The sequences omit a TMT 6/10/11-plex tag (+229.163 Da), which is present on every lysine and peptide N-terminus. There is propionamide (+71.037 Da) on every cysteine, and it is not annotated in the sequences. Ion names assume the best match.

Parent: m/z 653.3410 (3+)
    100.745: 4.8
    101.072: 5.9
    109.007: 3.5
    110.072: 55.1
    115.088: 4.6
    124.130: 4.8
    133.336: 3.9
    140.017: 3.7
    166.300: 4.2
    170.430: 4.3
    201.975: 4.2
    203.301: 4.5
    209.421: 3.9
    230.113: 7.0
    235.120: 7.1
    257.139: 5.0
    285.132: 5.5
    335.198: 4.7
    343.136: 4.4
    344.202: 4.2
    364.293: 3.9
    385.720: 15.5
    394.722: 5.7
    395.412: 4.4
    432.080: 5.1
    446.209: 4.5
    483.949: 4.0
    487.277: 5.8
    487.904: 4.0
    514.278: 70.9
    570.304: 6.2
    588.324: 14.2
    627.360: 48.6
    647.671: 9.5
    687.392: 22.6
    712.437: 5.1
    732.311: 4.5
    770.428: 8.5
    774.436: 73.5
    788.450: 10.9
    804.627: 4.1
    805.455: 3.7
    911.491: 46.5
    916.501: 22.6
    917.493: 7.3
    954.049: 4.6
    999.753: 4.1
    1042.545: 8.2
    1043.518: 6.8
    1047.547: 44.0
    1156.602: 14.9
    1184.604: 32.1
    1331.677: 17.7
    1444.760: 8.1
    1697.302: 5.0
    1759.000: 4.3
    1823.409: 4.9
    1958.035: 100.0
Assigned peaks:
- y5+, 514.28
- y6+, 627.36
- y7+, 774.44
- y8+, 911.49
- y9+, 1042.55
- b3+, 487.28
- b4+, 588.32
- b5+, 687.39
- b6+, 788.45
- b7+, 916.50
- b8+, 1047.55
- b9+, 1184.60
- b10+, 1331.68
- b11+, 1444.76
- b6-H2O+, 770.43
- a9+, 1156.60
- parent-NH3+++, 647.67
- parent+, 1958.04
- Q immonium, 101.07
- H immonium, 110.07
ID: DAATVTQMHFLPGQGR
Probability correct: 99%
Lower-ranked matches: -
Chemical formula: C82[13C]4H137N24[15N]O25S
Theoretical neutral mass: 1957.0043 Da
Intensity explained: 76%
From protein: Lethal(2) giant larvae protein homolog 1 (Llgl1, Q80Y17)
Location: 74-89
Species: Mus musculus
Neutral mass: 1957.001 Da

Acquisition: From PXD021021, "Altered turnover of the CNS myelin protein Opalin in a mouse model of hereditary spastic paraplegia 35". Sample source (organism): Mus musculus. Sample conditions: material: brain myelin; mixed conditions: wild type and FA2H knockout at 6, 13 and 17 months. The digest was prepared with trypsin. The peptides were measured on LTQ Orbitrap Velos. Fragment m/z values are singly charged equivalents where a charge could be assigned, and as recorded otherwise.